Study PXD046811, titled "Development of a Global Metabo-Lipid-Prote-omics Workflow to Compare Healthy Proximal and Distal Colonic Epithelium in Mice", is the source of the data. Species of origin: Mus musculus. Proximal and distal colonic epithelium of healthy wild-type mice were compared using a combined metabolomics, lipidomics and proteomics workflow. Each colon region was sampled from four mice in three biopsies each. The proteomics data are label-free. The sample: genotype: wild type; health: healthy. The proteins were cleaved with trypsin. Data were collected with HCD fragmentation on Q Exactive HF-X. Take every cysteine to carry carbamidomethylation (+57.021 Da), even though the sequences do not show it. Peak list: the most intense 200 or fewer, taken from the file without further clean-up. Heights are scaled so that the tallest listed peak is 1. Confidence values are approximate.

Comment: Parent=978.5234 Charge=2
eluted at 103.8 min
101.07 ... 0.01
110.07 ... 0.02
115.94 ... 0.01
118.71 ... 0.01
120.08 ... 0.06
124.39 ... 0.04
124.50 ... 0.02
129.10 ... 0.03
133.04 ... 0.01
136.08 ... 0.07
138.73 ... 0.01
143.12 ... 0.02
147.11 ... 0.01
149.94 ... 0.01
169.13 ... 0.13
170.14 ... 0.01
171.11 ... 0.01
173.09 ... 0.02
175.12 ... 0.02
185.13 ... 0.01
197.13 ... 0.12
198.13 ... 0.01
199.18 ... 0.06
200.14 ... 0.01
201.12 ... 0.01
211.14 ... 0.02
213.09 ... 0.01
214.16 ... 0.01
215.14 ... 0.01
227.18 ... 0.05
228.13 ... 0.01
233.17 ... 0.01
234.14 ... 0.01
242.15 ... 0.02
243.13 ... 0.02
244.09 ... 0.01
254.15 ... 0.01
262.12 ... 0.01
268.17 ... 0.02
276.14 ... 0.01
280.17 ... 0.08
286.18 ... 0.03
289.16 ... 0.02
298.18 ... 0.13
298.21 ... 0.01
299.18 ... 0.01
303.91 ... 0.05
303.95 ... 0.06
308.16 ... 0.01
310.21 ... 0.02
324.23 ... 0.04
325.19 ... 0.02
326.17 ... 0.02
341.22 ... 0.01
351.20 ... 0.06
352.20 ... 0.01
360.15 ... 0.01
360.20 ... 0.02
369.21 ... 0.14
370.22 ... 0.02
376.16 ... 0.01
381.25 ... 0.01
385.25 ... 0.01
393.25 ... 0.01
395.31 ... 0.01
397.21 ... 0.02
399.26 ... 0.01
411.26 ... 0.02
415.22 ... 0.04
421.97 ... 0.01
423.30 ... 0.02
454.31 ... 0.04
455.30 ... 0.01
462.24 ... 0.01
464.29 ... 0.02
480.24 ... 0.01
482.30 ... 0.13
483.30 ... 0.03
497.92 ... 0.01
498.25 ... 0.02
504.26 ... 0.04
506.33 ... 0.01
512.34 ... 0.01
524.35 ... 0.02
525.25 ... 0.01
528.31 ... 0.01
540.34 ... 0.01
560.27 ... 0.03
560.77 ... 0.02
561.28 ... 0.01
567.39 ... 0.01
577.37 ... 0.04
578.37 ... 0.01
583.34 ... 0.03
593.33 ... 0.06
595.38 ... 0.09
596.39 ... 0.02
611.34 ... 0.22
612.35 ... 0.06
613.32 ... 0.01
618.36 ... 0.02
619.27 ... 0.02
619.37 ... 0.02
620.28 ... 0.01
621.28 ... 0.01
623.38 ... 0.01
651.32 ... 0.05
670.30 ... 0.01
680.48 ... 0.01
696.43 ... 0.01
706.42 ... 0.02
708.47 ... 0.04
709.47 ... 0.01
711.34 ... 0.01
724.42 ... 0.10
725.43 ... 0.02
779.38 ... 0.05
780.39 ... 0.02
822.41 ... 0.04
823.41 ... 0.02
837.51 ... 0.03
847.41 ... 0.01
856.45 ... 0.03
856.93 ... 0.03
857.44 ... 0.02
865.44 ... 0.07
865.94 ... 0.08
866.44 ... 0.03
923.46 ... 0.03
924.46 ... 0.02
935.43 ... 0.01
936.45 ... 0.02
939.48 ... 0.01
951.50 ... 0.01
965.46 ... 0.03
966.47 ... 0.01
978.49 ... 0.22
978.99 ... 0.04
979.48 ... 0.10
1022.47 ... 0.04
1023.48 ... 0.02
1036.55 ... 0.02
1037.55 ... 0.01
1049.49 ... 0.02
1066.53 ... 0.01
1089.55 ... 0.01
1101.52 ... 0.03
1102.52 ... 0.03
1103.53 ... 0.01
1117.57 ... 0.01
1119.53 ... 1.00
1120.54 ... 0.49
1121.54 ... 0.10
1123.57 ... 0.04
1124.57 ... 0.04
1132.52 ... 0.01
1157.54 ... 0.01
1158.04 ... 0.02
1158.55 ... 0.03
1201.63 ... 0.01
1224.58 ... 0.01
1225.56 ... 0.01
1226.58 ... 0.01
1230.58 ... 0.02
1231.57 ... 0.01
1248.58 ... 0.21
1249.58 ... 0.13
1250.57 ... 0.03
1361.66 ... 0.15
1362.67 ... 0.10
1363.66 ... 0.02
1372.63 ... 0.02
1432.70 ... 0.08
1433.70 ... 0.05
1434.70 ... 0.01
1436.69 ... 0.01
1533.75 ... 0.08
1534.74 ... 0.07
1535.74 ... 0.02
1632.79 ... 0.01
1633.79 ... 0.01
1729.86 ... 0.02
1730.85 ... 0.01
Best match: LLPVTALEPGWQFGSAGGR
Match probability: 0.99
Error: +2.9 ppm
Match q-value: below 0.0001
From protein: Myosin XVB (Myo15b, I7HPW8)
Organism: Mus musculus
Residues the ladder does not order: G14-S15
Ions assigned:
m/z 175.12: y1
m/z 289.16: y3
m/z 360.20: y4
m/z 504.26: y6
m/z 651.32: y7
m/z 779.38: y8
m/z 965.46: y9
m/z 1022.47: y10
m/z 1119.53: y11
m/z 560.27: y11++
m/z 1248.58: y12
m/z 1361.66: y13
m/z 1432.70: y14
m/z 1533.75: y15
m/z 1729.86: y17
m/z 865.44: y17++
m/z 227.18: b2
m/z 324.23: b3
m/z 423.30: b4
m/z 524.35: b5
m/z 595.38: b6
m/z 708.47: b7
m/z 837.51: b8
m/z 1101.52: y11-H2O
m/z 1230.58: y12-H2O
m/z 1231.57: y12-NH3
m/z 856.93: y17-NH3++
m/z 506.33: b5-H2O
m/z 577.37: b6-H2O
m/z 199.18: a2
m/z 567.39: a6
m/z 169.13: int. PV-CO
m/z 173.09: int. TA
m/z 185.13: int. AL
m/z 197.13: int. PV
m/z 201.12: int. VT
m/z 211.14: int. LP
m/z 215.14: int. LE-CO
m/z 243.13: int. LE
m/z 268.17: int. TAL-H2O
m/z 276.14: int. QF
m/z 280.17: int. PVT-H2O
m/z 286.18: int. TAL
m/z 298.18: int. PVT
m/z 310.21: int. LPV
m/z 369.21: int. PVTA
m/z 397.21: int. LEPG
m/z 411.26: int. LPVT
m/z 415.22: int. TALE
m/z 482.30: int. PVTAL
m/z 611.34: int. PVTALE
m/z 101.07: Imm-Q
m/z 120.08: Imm-F
m/z 170.14: int. PV-CO isotope
m/z 198.13: int. PV isotope
m/z 370.22: int. PVTA isotope
m/z 483.30: int. PVTAL isotope
m/z 560.77: y11++ isotope
m/z 578.37: b6-H2O isotope
m/z 596.39: b6 isotope
m/z 612.35: int. PVTALE isotope
m/z 709.47: b7 isotope
m/z 780.39: y8 isotope
m/z 865.94: y17++ isotope
m/z 866.44: y17++ 2nd isotope
m/z 966.47: y9 isotope
m/z 1023.48: y10 isotope
m/z 1102.52: y11-H2O isotope
m/z 1103.53: y11-H2O 2nd isotope
m/z 1120.54: y11 isotope
m/z 1121.54: y11 2nd isotope
m/z 1249.58: y12 isotope
m/z 1362.67: y13 isotope
m/z 1433.70: y14 isotope
m/z 1434.70: y14 2nd isotope
m/z 1730.85: y17 isotope